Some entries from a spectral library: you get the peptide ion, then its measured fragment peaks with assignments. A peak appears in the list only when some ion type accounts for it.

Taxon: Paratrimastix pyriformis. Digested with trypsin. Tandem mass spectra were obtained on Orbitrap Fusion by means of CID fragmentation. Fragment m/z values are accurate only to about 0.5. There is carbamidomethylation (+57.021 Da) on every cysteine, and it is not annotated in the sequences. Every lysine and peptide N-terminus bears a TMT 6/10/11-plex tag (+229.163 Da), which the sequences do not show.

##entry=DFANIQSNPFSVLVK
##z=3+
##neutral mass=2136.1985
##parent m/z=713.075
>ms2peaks
376.22;54 [y1]
377.17;12 [y1 13C]
475.30;71 [y2]
476.33;16 [y2 13C]
551.23;4 [b8-H2O++]
588.43;36 [y3]
589.42;11 [y3 13C]
677.22;6 [b4]
682.60;18 [b10++]
687.33;7 [y4]
688.38;3 [y4 13C]
774.45;4 [y5]
775.58;8 [b12++]
790.42;6 [b5]
832.39;100 [b13++]
881.92;89 [b14++]
918.49;6 [b6]
919.43;3 [b6 13C]
1018.69;5 [y7]
1019.64;3 [y7 13C]
1119.72;16 [b8]
1120.69;10 [b8 13C]
$$$$
Certainty: near certain, 99%

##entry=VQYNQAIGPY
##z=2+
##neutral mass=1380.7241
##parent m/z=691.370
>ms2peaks
279.18;19 [y2]
318.21;2 [y3-H2O]
336.25;51 [y3]
449.28;10 [y4]
520.32;3 [y5]
682.52;11 [prec-H2O++]
862.50;5 [b5]
933.55;21 [b6]
1046.78;100 [b7]
1103.75;27 [b8]
$$$$
Certainty: near certain, 99%